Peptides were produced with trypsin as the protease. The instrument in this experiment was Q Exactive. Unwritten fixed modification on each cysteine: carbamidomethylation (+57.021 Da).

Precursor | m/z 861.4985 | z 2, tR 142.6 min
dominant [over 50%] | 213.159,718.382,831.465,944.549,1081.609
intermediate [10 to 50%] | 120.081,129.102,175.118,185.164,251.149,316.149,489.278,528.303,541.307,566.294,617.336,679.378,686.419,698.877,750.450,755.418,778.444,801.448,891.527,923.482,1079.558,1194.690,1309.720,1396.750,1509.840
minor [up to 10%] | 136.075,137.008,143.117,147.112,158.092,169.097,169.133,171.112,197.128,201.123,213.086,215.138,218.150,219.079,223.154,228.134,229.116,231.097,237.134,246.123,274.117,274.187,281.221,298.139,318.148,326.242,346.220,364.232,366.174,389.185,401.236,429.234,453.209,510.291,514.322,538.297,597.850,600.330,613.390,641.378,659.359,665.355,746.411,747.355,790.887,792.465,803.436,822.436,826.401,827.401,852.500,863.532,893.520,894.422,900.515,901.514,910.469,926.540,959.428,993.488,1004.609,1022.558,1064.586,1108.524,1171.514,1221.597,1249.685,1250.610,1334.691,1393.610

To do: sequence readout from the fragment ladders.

The precursor ion (m/z 861.4985, charge 2+) has a neutral mass of 1720.982 Da.

y fragments, read from the C-terminus, starting with one water and one proton (19.018):
y1 175.118: +156.100 = R
y2 274.187: +99.069 = V
y4 489.278: +215.091 = perhaps N + T, or Q + S (order unknown)
y5 617.336: +128.058 = Q
y6 718.382: +101.046 = T
y7 831.465: +113.083 = L/I
y8 944.549: +113.084 = L/I
y9 1081.609: +137.060 = H
y10 1194.690: +113.081 = L/I
y11 1309.720: +115.030 = D
y12 1396.750: +87.030 = S
y13 1509.840: +113.090 = L/I
Delta mass, final y ion to intact peptide (MH+): 212.15 = perhaps L/I + V (order unknown)

b series from the N-terminal end, starting value H+ (1.007):
b2 213.159: +212.152 = perhaps L/I + V (order unknown)
b3 326.242: +113.083 = L/I
b5 528.303: +202.061 = perhaps A + M, or D + S (order unknown)
b7 778.444: +250.141 = perhaps H + L/I (order unknown)
b8 891.527: +113.083 = L/I
b9 1004.609: +113.082 = L/I

The steps fix {212.152}LSDLHLLTQ{215.091}VR, where a mass stands for residues that they leave open. Mass does not tell L from I, so L stands for either.

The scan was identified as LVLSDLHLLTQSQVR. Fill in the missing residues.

212.152: LV, 212.152 by calculation
215.091: SQ, 215.091 by calculation
Its calculated mass is 1720.984 Da, and the precursor gives 1720.982.

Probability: 0.99
Annotation: 158.092 -> y1-17, 175.118 -> y1, 185.164 -> a2, 197.128 -> LT-18 internal, 201.123 -> LS internal, 213.159 -> b2, 215.138 -> LT internal, 223.154 -> LH-28 internal, 228.134 -> QV internal, 229.116 -> DL internal, 251.149 -> LH internal, 274.187 -> y2, 298.139 -> LSD-18 internal, 316.149 -> LSD internal, 326.242 -> b3, 364.232 -> LHL internal, 366.174 -> DLH internal, 429.234 -> LSDL internal, 453.209 -> SDLH internal, 489.278 -> y4, 510.291 -> b5-18, 528.303 -> b5, 541.307 -> y9^2, 597.850 -> y10^2, 617.336 -> y5, 698.877 -> y12^2, 718.382 -> y6, 746.411 -> y13-18^2, 750.450 -> a7, 755.418 -> y13^2, 778.444 -> b7, 831.465 -> y7, 863.532 -> a8, 891.527 -> b8, 926.540 -> y8-18, 944.549 -> y8, 1004.609 -> b9, 1064.586 -> y9-17, 1081.609 -> y9, 1194.690 -> y10, 1309.720 -> y11, 1396.750 -> y12, 1509.840 -> y13
Probable co-eluting peptide: KTEEAGDEVETFGLGVTYEQALAK/3 at m/z 862.43, with 147.112 -> y1, 218.150 -> y2, 822.436 -> y7, 923.482 -> y8, 959.428 -> b9, 1393.610 -> b13